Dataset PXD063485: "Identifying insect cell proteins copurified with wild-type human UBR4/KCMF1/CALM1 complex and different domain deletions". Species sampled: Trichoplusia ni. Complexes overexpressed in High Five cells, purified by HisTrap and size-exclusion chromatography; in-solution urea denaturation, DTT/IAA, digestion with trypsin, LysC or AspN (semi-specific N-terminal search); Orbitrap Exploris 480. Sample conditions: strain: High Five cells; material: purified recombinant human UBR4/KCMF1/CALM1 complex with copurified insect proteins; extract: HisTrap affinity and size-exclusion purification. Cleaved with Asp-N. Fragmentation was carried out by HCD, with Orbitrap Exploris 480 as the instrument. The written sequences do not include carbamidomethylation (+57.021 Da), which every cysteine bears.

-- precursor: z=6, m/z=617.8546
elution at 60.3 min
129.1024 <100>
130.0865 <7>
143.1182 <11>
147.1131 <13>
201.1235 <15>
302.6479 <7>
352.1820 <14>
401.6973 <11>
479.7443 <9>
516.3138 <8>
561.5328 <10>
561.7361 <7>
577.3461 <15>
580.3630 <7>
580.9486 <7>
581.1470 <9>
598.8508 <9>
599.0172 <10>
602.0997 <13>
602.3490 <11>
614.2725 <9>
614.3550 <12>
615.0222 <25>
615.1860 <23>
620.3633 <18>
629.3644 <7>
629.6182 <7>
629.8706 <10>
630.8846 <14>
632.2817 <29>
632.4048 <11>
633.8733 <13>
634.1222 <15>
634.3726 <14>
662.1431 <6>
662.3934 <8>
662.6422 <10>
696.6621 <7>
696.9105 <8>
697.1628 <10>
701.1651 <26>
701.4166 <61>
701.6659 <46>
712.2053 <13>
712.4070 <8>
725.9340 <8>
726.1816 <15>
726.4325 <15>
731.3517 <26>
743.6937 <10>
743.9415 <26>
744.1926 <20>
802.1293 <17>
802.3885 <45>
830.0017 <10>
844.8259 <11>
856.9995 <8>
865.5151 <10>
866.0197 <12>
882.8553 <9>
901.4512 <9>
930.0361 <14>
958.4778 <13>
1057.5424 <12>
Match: DMRQTVAVGVIKGVNFKEAGGGKVTKAAEKATKGKK (confidence 0.90)
Mods: none
Protein match: Elongation factor 1-alpha (LOC113501794, A9XXA7)
Location: 428-463
Precursor neutral mass: 3701.084 Da
Peak annotations: y1-H2O+ = 129.1024, y1-NH3+ = 130.0865, y1+ = 147.1131, b7++ = 401.6973, b9++ = 479.7443, y10++ = 516.3138, y18+++ = 577.3461, y11++ = 580.3630, b5-H2O+ = 614.2725, parent-NH3^6 = 615.0222, parent-NH3^6 isotope = 615.1860, y19+++ = 620.3633, y12++ = 630.8846, b5+ = 632.2817, y6+ = 632.4048, b6+ = 731.3517, y24+++ = 802.1293, b7+ = 802.3885, y17++ = 830.0017, y25+++ = 844.8259, y18-NH3++ = 856.9995, y18++ = 865.5151, y18++ isotope = 866.0197, b8+ = 901.4512, y19++ = 930.0361, b9+ = 958.4778, b10+ = 1057.5424